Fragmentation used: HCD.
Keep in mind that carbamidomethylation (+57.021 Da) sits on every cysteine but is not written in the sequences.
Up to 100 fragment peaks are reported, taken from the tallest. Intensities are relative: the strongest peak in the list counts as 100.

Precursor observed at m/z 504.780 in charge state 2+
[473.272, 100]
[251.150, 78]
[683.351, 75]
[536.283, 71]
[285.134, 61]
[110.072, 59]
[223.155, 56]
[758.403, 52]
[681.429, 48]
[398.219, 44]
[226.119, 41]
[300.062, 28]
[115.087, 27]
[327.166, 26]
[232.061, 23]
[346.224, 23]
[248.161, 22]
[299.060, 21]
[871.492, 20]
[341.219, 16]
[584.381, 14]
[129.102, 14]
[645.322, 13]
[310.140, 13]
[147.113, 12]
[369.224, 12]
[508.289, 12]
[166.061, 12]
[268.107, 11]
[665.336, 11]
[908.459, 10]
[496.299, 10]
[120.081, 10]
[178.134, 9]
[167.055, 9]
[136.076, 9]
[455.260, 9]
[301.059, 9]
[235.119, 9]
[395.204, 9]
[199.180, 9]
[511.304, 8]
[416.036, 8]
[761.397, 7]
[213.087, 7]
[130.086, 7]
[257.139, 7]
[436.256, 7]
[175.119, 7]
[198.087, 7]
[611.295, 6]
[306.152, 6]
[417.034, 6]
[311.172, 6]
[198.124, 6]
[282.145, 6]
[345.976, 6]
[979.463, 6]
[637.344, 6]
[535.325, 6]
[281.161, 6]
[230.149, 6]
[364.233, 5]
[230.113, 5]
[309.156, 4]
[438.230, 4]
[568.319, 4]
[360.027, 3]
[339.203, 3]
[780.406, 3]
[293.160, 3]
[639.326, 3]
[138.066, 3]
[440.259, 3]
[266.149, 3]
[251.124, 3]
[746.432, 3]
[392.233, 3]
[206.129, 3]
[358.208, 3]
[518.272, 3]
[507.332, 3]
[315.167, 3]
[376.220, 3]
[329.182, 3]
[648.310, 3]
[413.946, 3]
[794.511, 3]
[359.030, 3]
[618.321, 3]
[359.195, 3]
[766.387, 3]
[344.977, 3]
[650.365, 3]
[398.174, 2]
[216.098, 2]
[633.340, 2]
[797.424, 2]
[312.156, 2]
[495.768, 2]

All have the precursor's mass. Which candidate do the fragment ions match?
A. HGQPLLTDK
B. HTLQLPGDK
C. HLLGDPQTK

C.

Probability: 0.99
Ions assigned:
110.072	H immonium
129.102	y(1)-18
130.086	y(1)-17
147.113	y(1)
198.124	int(PQ-28)
213.087	int(DP)
223.155	a(2)
226.119	int(PQ)
230.113	int(QT)
230.149	y(2)-18
248.161	y(2)
251.150	b(2)
309.156	int(PQT-18)
327.166	int(PQT)
346.224	b(3)-18
358.208	y(3)-18
359.195	y(3)-17
364.233	b(3)
376.220	y(3)
455.260	y(4)-18
473.272	y(4)
495.768	parent-18^2
508.289	a(5)
518.272	b(5)-18
536.283	b(5)
633.340	b(6)
645.322	y(6)
758.403	y(7)
761.397	b(7)
871.492	y(8)